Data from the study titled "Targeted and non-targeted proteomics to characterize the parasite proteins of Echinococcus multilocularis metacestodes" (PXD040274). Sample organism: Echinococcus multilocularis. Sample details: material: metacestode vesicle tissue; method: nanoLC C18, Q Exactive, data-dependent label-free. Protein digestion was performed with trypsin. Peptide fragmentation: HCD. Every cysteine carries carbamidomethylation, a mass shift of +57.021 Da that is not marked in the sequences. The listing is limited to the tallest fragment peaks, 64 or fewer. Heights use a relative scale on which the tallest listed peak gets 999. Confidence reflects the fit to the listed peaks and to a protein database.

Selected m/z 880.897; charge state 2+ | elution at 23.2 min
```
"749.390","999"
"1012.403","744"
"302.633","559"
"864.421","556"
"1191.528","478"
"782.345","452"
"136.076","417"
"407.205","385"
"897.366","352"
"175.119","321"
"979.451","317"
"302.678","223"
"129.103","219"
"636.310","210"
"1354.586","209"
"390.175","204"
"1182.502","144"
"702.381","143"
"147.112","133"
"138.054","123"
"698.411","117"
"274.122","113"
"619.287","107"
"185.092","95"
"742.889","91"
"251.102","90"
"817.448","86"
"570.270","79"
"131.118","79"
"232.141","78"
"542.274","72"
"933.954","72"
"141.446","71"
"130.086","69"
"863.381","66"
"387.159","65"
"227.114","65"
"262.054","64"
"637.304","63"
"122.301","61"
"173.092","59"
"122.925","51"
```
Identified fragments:
y1 +R 175.119
y2 +G 232.141
y6 636.310
y7 +I 749.390
y8 +D 864.421
y9 +D 979.451
y11 +PD 1191.528
y12 +Y 1354.586
b2 +YS 251.102
b3 +R 407.205
b4 +Y 570.270
b6 +PD 782.345
b7 +D 897.366
b8 +D 1012.403
b10 +IG 1182.502
y6-NH3 619.287
b3-NH3 390.175
a4 542.274
internal PS 185.092
imm Y 136.076
Putative peptide: YSRYPDDDIGPSYGR
Estimated probability: 0.99
Other contenders: none found
Modified residues: none
Molecular formula: C77H109N21O27
Share of listed intensity explained: 71%
From protein: Transformer 2 protein beta (EmuJ_000925900, A0A068YE57)
Residues: 248-262
Organism: Echinococcus multilocularis